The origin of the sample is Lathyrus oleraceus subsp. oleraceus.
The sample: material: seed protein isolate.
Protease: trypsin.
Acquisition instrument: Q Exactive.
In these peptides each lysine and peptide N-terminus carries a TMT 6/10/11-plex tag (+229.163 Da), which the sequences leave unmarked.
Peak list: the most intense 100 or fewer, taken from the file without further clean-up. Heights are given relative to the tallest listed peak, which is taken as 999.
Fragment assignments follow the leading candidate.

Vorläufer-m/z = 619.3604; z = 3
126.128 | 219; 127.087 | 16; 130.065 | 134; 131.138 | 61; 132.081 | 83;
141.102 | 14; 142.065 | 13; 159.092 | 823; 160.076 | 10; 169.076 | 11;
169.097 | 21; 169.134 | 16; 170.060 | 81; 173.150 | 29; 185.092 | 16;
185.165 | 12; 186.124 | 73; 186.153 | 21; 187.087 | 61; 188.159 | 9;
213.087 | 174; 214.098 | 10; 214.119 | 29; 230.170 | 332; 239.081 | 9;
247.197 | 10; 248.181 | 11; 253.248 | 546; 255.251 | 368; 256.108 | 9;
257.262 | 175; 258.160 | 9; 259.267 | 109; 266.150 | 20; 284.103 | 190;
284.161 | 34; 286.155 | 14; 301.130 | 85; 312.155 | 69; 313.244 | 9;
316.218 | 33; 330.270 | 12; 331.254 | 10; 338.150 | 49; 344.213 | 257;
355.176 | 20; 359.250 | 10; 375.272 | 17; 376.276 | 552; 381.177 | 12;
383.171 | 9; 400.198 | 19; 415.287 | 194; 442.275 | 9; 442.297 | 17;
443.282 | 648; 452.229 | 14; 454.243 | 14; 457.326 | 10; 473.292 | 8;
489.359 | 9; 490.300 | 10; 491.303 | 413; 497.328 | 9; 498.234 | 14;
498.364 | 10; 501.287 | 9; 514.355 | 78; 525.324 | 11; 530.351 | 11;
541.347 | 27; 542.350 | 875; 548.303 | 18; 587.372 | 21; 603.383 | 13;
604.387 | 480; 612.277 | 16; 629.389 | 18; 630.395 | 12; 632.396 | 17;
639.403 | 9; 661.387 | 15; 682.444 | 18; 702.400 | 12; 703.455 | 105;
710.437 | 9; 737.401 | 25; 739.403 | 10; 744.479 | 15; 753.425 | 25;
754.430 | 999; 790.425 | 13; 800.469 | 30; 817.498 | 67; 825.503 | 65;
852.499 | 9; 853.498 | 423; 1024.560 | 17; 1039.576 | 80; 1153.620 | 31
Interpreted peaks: 126.13 reporter, 131.14 reporter, 159.09 imm(W), 185.09 internal-PD-CO, 186.12 internal-NV-CO, 213.09 internal-PD, 214.12 internal-NV, 230.17 whole tag, 258.16 internal-VW-CO, 286.16 internal-VW, 301.13 internal-WN, 312.16 internal-VPD, 316.22 a1, 344.21 b1, 359.25 y1-NH3, 376.28 y1, 400.20 internal-VWN, 415.29 a2, 443.28 b2, 473.29 y2-H2O, 491.30 y2, 498.23 internal-PDVW, 514.36 a3, 525.32 b3-NH3, 542.35 b3, 604.39 y3, 612.28 internal-PDVWN, 639.40 b4, 703.46 y4, 737.40 b5-NH3, 754.43 b5, 800.47 y5-NH3, 817.50 y5, 825.50 a6, 853.50 b6, 1039.58 b7, 1153.62 b8
Top candidate: NVVPDVWNVLDK
ID confidence: near certain, 99%
Formula: C80[13C]8H140N18[15N]2O23
Monoisotopic mass: 1855.0609 Da
Mass error: -0.8 ppm
Intensity explained: 74%
Protein match: Glucose-6-phosphate isomerase (KIW84_011990, A0A9D5BGD5)
Residues: 114-125
Precursor neutral mass: 1855.059 Da
Order taken from the database: none